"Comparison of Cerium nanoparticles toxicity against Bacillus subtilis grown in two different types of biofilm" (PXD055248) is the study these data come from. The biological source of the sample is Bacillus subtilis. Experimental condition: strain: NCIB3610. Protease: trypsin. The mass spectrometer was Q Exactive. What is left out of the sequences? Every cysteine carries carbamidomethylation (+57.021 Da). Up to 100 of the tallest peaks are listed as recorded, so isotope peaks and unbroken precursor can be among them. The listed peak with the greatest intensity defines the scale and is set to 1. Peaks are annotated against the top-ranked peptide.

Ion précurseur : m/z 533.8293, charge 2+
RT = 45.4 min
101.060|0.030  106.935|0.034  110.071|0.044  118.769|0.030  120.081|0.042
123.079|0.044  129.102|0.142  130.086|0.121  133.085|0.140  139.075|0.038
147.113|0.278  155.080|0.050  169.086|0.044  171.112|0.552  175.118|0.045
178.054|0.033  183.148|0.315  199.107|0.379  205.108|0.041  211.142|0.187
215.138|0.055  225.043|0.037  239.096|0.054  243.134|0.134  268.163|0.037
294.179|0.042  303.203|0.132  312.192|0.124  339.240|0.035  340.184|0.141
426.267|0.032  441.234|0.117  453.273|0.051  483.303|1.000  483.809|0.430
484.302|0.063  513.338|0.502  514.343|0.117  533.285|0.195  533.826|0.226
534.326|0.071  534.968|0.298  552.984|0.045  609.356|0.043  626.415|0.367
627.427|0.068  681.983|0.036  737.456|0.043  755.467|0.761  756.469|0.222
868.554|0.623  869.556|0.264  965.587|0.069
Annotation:
129.102,y1-H2O
130.086,y1-NH3
147.113,y1
171.112,a2
183.148,int(PL-CO)
199.107,b2
211.142,int(PL)
215.138,int(LE-CO)
243.134,int(LE)
268.163,int(PLG)
294.179,b3-H2O
303.203,y3
312.192,b3
340.184,int(PLE)
426.267,y8-NH3++
441.234,b4
453.273,int(PLEL)
483.303,y9++
483.809,y9++ isotope
513.338,y5
514.343,y5 isotope
533.826,prec++
534.326,prec++ isotope
626.415,y6
737.456,y7-H2O
755.467,y7
756.469,y7 isotope
868.554,y8
869.556,y8 isotope
965.587,y9
Candidate: TPLELPLGVK [99%]
Modifications: none
Chemical formula: C50H87N11O14
Calculated mass: 1065.6434 Da
Precursor error: +0.6 ppm
Observed mass: 1065.644 Da
Stretches of unproven order: P6-L7, G8-V9